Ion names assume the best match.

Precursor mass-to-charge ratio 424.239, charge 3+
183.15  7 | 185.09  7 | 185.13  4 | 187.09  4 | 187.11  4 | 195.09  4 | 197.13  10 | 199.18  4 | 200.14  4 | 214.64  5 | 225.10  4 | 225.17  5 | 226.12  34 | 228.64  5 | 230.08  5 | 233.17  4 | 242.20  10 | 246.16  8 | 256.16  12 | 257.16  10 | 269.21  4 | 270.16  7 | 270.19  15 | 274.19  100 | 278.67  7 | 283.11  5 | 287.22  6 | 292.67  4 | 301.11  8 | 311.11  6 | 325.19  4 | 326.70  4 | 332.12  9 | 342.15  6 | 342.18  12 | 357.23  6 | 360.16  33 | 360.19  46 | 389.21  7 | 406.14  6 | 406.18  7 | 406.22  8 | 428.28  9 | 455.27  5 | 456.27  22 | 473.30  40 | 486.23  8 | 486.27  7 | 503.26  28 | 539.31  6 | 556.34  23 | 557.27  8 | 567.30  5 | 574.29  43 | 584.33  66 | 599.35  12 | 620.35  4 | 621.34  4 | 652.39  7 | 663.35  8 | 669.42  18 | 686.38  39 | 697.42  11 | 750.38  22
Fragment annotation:
  274.19 y2 +VR
  389.21 y3 +D
  503.26 y4 +N
  574.29 y5 +A
  270.19 b2 +RI
  456.27 b3 +W
  228.64 b3^2
  584.33 b4 +Q
  292.67 b4^2
  697.42 b5 +I
  257.16 y2-NH3
  486.23 y4-NH3
  557.27 y5-NH3
  567.30 b4-NH3
  242.20 a2
  428.28 a3
  556.34 a4
  669.42 a5
  185.13 IA internal
  230.08 ND internal
  301.11 AND internal
Call: RIWQIANDVR (99%)
Modifications: none | Elemental formula: C56H91N19O15 | Calculated mass: 1269.6942 Da | Share of listed intensity explained: 48% | Bonds covered: 7 of 9 | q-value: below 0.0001 | Protein match: site-specific DNA-methyltransferase (adenine-specific) (hsdM-2, Q8KBA8) | Organism: Chlorobaculum tepidum | Stretches of unproven order: R1-I2, V9-R10

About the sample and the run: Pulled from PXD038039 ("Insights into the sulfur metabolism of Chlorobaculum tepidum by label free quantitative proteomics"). Organism: Chlorobaculum tepidum TLS. Experimental condition: material: whole cell lysate; time: 40 hours post incubation. Digestion enzyme: trypsin. Spectra were acquired by HCD fragmentation.